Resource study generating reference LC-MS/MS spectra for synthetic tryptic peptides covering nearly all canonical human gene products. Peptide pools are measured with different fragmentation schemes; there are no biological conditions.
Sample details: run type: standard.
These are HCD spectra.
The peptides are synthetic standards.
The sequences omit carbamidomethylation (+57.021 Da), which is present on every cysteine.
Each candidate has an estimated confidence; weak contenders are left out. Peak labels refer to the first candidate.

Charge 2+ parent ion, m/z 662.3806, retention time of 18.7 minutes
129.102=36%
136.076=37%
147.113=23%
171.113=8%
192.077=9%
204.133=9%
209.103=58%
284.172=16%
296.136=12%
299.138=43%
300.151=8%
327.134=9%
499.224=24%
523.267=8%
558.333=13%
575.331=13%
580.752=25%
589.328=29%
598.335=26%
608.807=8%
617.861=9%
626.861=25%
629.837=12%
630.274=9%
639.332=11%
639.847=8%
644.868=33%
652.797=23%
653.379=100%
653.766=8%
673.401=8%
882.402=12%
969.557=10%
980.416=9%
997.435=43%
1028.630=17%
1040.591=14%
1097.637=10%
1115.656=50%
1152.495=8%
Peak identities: y1+ = 147.11, y2+ = 284.17, y5+ = 673.40, y9+ = 1028.63, y10+ = 1115.66, y10++ = 558.33, y11++ = 626.86, b2+ = 209.10, b3+ = 296.14, b6+ = 523.27, b10+ = 1040.59, b11++ = 589.33, y1-H2O+ = 129.10, y10-H2O+ = 1097.64, y11-H2O++ = 617.86, prec-H2O++ = 653.38, GI internal = 171.11, Y immonium = 136.08
Suggested sequence: AHSGGIKILYHK 0.99
Modifications: none; Molecular formula: C61H98N18O15; Precursor error: +0.6 ppm; Share of listed intensity explained: 56%; Cleavages seen: 7 of 11; Neutral mass: 1322.747 Da; Residues whose order the peaks leave open: G4-I6, I8-Y10